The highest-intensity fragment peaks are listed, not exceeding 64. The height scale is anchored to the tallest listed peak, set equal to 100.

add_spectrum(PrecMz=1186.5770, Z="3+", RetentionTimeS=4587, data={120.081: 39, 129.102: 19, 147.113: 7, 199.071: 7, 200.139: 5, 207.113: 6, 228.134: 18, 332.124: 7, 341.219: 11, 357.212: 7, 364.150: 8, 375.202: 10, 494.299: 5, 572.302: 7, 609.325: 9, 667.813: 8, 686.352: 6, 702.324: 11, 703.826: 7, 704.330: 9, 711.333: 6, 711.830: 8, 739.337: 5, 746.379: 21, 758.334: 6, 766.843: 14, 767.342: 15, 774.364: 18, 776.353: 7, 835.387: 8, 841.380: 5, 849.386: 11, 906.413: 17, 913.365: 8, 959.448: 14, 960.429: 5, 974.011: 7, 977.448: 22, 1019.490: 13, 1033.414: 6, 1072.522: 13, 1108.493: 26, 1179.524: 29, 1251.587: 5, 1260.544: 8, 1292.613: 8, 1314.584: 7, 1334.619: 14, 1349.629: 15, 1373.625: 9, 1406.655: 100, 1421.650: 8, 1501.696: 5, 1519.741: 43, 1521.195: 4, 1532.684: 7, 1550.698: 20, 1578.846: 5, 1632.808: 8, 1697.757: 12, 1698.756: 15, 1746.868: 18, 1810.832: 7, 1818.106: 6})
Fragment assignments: 147.113 y1 +K | 494.299 y4 +SFL | 609.325 y5 +D | 746.379 y6 +H | 906.413 y7 +C[Carbamidomethyl] | 977.448 y8 +A | 1108.493 y9 +M | 1179.524 y10 +A | 1292.613 y11 +L | 1349.629 y12 +G | 1406.655 y13 +G | 703.826 y13 2+ | 1519.741 y14 +I | 1632.808 y15 +L | 1746.868 y16 +N | 357.212 b3 +KLD | 572.302 b5 +TN | 774.364 b7 +SD | 959.448 b9 +GQ | 1072.522 b10 +L | 1334.619 b12 +DF | 667.813 b12 2+ | 1421.650 b13 +S | 711.333 b13 2+ | 1550.698 b14 +E | 1697.757 b15 +F | 849.386 b15 2+ | 1810.832 b16 +L | 1019.490 b18 2+ +NL | 129.102 y1-H2O | 960.429 y8-NH3 | 702.324 b13-H2O 2+ | 1532.684 b14-H2O | 766.843 b14-H2O 2+ | 767.342 b14-NH3 2+ | 200.139 internal LN-CO | 228.134 internal LN | 341.219 internal LNL | 364.150 internal FSE | 375.202 internal FLN | 120.081 imm(F) | 704.330 y13 2+ iso1 | 711.830 b13 2+ iso1 | 1698.756 b15 iso1
Top candidate: KLDTNSDGQLDFSEFLNLIGGLAMAC[Carbamidomethyl]HDSFLK at M+1
Confidence: 0.90
Molecular formula: C156H242N40O51S2 | Calculated monoisotopic mass: 3555.7014 Da | Matched intensity: 84% | Cleavages seen: 23 of 31 | Organism: Homo sapiens | Residues the ladder does not order: K1-D3, T4-N5, S6-D7, G8-Q9, D11-F12, S29-L31

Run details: Sample organism: Homo sapiens. Peptides were generated by digestion with trypsin. Fragmentation method: HCD.